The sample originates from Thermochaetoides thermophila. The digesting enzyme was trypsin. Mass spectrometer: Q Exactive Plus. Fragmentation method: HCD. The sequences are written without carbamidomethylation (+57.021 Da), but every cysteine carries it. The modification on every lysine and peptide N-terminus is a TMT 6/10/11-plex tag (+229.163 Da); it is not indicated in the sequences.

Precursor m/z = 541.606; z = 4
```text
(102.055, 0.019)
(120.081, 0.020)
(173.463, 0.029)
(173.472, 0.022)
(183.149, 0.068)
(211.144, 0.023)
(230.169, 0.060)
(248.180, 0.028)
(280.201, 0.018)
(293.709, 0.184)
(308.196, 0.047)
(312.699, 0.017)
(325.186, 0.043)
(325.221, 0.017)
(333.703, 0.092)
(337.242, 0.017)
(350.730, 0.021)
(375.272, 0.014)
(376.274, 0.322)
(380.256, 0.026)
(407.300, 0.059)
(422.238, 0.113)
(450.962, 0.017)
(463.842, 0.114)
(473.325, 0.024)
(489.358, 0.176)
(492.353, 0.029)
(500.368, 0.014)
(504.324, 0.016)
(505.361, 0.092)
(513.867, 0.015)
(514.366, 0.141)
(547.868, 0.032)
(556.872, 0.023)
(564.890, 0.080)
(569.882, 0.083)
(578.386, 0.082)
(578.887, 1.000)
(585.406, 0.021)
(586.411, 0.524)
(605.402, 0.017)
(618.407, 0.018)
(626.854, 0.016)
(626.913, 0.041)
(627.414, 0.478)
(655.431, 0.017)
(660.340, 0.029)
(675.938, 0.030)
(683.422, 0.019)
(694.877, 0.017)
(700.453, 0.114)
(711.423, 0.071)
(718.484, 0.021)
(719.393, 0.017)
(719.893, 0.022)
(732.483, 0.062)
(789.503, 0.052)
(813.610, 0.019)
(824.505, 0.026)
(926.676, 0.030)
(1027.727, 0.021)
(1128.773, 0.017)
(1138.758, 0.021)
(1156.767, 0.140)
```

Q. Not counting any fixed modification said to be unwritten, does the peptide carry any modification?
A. No, nothing to report.

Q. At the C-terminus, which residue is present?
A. K = lysine.

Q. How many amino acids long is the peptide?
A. Length: 13 residues.

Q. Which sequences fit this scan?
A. KILLTEPPLNPLK, 0.99

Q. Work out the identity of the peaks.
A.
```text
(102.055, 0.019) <imm E>
(120.081, 0.020) <unknown>
(173.463, 0.029) <unknown>
(173.472, 0.022) <unknown>
(183.149, 0.068) <internal-PL-CO>
(211.144, 0.023) <internal-PL>
(230.169, 0.060) <cleaved tag>
(248.180, 0.028) <unknown>
(280.201, 0.018) <unknown>
(293.709, 0.184) <y3++>
(308.196, 0.047) <internal-PPL>
(312.699, 0.017) <unknown>
(325.186, 0.043) <internal-PLN>
(325.221, 0.017) <unknown>
(333.703, 0.092) <unknown>
(337.242, 0.017) <unknown>
(350.730, 0.021) <y4++>
(375.272, 0.014) <unknown>
(376.274, 0.322) <y1>
(380.256, 0.026) <unknown>
(407.300, 0.059) <b3++>
(422.238, 0.113) <internal-PPLN>
(450.962, 0.017) <unknown>
(463.842, 0.114) <b4++>
(473.325, 0.024) <unknown>
(489.358, 0.176) <y2>
(492.353, 0.029) <unknown>
(500.368, 0.014) <unknown>
(504.324, 0.016) <y7++>
(505.361, 0.092) <b5-H2O++>
(513.867, 0.015) <unknown>
(514.366, 0.141) <b5++>
(547.868, 0.032) <unknown>
(556.872, 0.023) <unknown>
(564.890, 0.080) <unknown>
(569.882, 0.083) <b6-H2O++>
(578.386, 0.082) <unknown>
(578.887, 1.000) <b6++>
(585.406, 0.021) <unknown>
(586.411, 0.524) <y3>
(605.402, 0.017) <unknown>
(618.407, 0.018) <b7-H2O++>
(626.854, 0.016) <unknown>
(626.913, 0.041) <unknown>
(627.414, 0.478) <b7++>
(655.431, 0.017) <unknown>
(660.340, 0.029) <unknown>
(675.938, 0.030) <b8++>
(683.422, 0.019) <y4-NH3>
(694.877, 0.017) <unknown>
(700.453, 0.114) <y4>
(711.423, 0.071) <unknown>
(718.484, 0.021) <unknown>
(719.393, 0.017) <unknown>
(719.893, 0.022) <unknown>
(732.483, 0.062) <b9++>
(789.503, 0.052) <b10++>
(813.610, 0.019) <unknown>
(824.505, 0.026) <unknown>
(926.676, 0.030) <b4>
(1027.727, 0.021) <b5>
(1128.773, 0.017) <a6>
(1138.758, 0.021) <b6-H2O>
(1156.767, 0.140) <b6>
```

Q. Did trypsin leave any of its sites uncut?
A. Yes: after K1 (1 in all).

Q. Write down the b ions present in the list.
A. b3, b4, b5, b6, b7, b8, b9 and b10.

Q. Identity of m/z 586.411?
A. You are looking at y3 at m/z 586.411, which corresponds to the last 3 residues (PLK), charge 1+.